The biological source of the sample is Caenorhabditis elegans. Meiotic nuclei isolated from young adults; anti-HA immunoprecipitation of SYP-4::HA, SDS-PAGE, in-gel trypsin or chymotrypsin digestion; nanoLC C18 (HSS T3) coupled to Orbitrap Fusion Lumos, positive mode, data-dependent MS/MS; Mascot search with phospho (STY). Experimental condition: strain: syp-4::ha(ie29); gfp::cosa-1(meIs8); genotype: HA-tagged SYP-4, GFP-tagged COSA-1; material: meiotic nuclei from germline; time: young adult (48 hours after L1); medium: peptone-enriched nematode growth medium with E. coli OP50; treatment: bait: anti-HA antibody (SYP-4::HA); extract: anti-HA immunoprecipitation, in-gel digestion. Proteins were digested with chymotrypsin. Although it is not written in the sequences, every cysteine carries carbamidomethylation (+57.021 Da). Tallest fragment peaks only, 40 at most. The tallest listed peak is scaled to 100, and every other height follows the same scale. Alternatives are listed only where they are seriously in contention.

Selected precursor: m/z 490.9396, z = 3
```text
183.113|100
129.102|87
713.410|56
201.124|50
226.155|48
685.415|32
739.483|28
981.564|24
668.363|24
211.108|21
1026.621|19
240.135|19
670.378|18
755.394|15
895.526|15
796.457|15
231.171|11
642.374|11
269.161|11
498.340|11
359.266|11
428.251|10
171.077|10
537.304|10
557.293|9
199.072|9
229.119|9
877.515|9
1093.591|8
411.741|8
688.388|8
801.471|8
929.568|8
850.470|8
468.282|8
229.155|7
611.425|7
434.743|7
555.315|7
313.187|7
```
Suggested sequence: EVESPKIEAEKVL 99%
Mods: none; Elemental formula: C65H111N15O23; Precursor mass error: -0.5 ppm; Share of listed intensity explained: 27%; Cleavages seen: 7 of 12; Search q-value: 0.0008; Source protein: Mitochondrial import inner membrane translocase subunit TIM50 (scpl-4, Q22647); Protein's organism: Caenorhabditis elegans; Order not shown by the fragments: E1-V2, E3-S4, E8-E10, V12-L13
Peak assignments: 201.12 -> a2; 211.11 -> b2-H2O; 229.12 -> b2; 231.17 -> y2; 313.19 -> internal-SPK; 359.27 -> y3; 428.25 -> internal-AEKV; 468.28 -> internal-PKIE; 668.36 -> internal-PKIEAE; 670.38 -> y6-H2O; 688.39 -> y6; 801.47 -> y7; 929.57 -> y8; 1026.62 -> y9